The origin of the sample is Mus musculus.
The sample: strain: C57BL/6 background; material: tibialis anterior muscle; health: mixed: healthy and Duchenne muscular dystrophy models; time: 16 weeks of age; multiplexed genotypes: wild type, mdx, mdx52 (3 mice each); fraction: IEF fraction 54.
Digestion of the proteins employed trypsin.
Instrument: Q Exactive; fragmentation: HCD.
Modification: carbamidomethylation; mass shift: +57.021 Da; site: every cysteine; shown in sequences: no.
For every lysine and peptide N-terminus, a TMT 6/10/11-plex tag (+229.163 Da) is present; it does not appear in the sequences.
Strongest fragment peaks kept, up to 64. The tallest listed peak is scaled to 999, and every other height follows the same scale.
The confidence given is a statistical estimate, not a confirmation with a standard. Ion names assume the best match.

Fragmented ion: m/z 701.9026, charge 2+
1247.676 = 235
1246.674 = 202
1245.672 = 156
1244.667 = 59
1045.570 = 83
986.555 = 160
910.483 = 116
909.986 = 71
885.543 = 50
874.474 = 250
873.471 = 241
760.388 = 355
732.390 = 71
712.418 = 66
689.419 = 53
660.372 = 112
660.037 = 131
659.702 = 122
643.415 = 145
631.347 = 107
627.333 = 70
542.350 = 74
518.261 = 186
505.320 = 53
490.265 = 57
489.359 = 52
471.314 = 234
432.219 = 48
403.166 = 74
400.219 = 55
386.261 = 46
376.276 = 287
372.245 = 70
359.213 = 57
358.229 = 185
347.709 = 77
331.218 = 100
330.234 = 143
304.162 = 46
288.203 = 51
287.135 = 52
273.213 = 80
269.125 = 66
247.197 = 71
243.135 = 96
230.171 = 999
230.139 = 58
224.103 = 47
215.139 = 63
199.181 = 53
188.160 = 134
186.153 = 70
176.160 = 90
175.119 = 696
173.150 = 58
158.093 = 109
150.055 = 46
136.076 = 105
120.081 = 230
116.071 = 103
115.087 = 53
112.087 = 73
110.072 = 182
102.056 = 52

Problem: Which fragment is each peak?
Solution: y1 +R 175.119, y2 +E 304.162, y5 +LLL 643.415, y7 +LE 885.543, y8 +C 1045.570, b1 +Q 358.229, b2 +C 518.261, b3 +L 631.347, b4 +E 760.388, b5 +L 873.471, b6 +L 986.555, y1-17 158.093, y2-17 287.135, y3-17 400.219, a1 330.234, a2 490.265, a4 732.390, internal CLE 403.166, imm. E 102.056, imm. R-17 112.087, cleaved tag 230.171, b5 M+1 874.474

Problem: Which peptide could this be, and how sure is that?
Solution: QCLELLLER
Conf.: firm
Also possible: -

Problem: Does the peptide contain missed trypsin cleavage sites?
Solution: Zero.